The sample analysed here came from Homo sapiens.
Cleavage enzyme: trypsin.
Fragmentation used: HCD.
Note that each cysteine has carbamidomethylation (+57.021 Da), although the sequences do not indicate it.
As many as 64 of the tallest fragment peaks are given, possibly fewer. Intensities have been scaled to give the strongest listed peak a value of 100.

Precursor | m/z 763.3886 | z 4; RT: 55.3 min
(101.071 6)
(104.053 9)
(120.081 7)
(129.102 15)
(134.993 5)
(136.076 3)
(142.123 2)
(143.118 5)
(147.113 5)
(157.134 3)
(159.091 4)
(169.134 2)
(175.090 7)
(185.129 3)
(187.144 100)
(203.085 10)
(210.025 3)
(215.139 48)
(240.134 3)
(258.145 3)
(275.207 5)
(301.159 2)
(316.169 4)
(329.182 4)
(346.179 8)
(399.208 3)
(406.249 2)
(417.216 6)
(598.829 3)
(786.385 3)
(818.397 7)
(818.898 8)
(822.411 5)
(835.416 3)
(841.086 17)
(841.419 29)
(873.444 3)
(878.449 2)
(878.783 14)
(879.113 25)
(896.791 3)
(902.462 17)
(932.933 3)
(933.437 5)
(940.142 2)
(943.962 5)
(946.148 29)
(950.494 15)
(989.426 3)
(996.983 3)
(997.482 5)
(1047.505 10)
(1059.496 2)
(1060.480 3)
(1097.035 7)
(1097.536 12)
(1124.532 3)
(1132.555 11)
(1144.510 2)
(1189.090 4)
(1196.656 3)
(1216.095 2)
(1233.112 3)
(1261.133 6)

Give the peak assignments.
y1 at 147.113 | y2 at 275.207 | y3 at 406.249 | y7 at 950.494 | y13++ at 818.397 | y15++ at 932.933 | y16++ at 996.983 | y17++ at 1047.505 | y18++ at 1097.035 | y19++ at 1132.555 | y20++ at 1189.090 | y22++ at 1261.133 | y22+++ at 841.086 | y23+++ at 878.783 | y24+++ at 902.462 | y25+++ at 946.148 | b2 at 215.139 | b3 at 346.179 | b4 at 417.216 | y1-H2O at 129.102 | b4-H2O at 399.208 | b17-NH3++ at 878.449 | a2 at 187.144 | internal AL-CO at 157.134 | internal MA-CO at 175.090 | internal AL at 185.129 | internal MA at 203.085 | internal LGS-H2O at 240.134 | internal LGS at 258.145 | internal LMA at 316.169 | internal ALGS at 329.182 | immonium M at 104.053 | immonium F at 120.081 | immonium Y at 136.076 | immonium W at 159.091 | y13++ isotope at 818.898 | y22+++ isotope at 841.419 | y23+++ isotope at 879.113 | y15++ isotope at 933.437 | y16++ isotope at 997.482 | y18++ isotope at 1097.536

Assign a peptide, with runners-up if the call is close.
TLMALGSLAVTKNDGHYRGDPNWFMKK (secure)